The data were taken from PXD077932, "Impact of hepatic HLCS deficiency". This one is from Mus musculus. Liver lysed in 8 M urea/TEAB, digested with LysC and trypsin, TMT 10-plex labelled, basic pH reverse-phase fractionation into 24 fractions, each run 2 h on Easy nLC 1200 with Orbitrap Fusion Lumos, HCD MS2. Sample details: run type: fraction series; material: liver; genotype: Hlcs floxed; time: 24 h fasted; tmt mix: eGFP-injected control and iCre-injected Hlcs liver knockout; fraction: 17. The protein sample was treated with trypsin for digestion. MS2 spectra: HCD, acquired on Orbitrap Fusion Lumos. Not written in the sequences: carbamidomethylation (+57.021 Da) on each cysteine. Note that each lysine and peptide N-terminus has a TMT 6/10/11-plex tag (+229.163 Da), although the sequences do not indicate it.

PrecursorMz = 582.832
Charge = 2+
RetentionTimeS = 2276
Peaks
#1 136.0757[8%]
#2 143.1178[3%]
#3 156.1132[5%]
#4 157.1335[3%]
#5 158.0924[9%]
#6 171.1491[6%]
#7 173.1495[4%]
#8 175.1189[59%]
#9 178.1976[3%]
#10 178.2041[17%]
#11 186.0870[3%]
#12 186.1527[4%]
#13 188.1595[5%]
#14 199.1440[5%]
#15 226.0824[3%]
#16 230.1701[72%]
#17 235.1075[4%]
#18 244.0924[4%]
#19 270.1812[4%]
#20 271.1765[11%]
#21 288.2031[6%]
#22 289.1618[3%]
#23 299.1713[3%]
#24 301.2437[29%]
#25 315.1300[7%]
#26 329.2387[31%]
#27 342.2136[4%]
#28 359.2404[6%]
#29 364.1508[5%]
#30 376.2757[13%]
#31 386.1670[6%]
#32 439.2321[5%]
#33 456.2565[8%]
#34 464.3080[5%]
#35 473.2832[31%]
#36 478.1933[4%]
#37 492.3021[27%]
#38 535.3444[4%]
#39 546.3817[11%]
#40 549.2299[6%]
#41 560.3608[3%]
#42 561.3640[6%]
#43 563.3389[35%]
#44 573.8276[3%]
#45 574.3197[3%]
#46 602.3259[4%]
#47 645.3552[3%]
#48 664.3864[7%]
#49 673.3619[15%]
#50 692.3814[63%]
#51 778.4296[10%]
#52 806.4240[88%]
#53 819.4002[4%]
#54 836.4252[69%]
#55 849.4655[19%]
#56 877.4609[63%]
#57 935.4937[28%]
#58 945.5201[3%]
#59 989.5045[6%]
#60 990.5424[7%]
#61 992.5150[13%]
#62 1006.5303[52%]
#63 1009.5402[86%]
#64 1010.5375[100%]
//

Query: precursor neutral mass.
That works out to 1163.649 Da: (m/z − 1.00728) × 2.

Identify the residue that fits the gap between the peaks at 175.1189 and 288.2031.
Difference 113.0842, in line with leucine or isoleucine (L/I) (residue mass 113.0841).

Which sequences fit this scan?
VYAENAIR [99%]

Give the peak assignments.
136.0757,Imm-Y
158.0924,y1-NH3
175.1189,y1
186.0870,int NA
226.0824,int EN-H2O
230.1701,whole tag
235.1075,int YA
244.0924,int EN
271.1765,y2-NH3
288.2031,y2
299.1713,int NAI
301.2437,a1
315.1300,int AEN
329.2387,b1
342.2136,y3-NH3
359.2404,y3
364.1508,int YAE
386.1670,int AENA
456.2565,y4-NH3
464.3080,a2
473.2832,y4
478.1933,int YAEN
492.3021,b2
535.3444,a3
563.3389,b3
573.8276,prec-H2O^2+
574.3197,prec-NH3^2+
602.3259,y5
664.3864,a4
673.3619,y6
692.3814,b4
778.4296,a5
806.4240,b5
819.4002,y7-NH3
836.4252,y7
849.4655,a6
877.4609,b6
990.5424,b7

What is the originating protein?
Charged multivesicular body protein 1a (Chmp1a, Q921W0), residues 47 to 54.

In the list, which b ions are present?
b1, b2, b3, b4, b5, b6 and b7.

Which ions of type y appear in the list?
y1, y2, y3, y4, y5, y6 and y7.